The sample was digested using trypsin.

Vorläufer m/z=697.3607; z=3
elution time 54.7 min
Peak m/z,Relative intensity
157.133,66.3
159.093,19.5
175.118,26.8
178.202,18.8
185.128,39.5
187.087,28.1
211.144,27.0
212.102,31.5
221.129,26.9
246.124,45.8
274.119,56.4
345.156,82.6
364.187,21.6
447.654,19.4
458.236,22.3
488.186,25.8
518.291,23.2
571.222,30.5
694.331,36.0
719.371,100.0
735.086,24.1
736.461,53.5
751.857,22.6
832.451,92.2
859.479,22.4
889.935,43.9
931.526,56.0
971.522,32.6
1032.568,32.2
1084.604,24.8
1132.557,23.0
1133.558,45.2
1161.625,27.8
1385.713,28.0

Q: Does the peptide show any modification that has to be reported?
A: Yes, this peptide has oxidation on M8.

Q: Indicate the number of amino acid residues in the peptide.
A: Its length is 18 residues.

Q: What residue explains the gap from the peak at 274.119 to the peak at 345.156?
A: The gap equals 71.037 and corresponds to alanine (A), which has a residue mass of 71.037.

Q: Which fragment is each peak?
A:
m/z 175.118: y1 +R
m/z 518.291: y4 +LTE
m/z 719.371: y6 +NS
m/z 832.451: y7 +L
m/z 931.526: y8 +V
m/z 1032.568: y9 +T
m/z 1161.625: y10 +E
m/z 274.119: b2 +SW
m/z 345.156: b3 +A
m/z 458.236: b4 +L
m/z 751.857: y13-NH3^2
m/z 246.124: a2
m/z 157.133: internal-AL-CO
m/z 185.128: internal-AL
m/z 211.144: internal-LP
m/z 212.102: internal-PN
m/z 159.093: imm(W)

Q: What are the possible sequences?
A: SWALLPNM[+15.9949]ETVLNSLTER (0.99)

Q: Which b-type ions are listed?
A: b2, b3 and b4.

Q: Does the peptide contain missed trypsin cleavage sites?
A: Zero.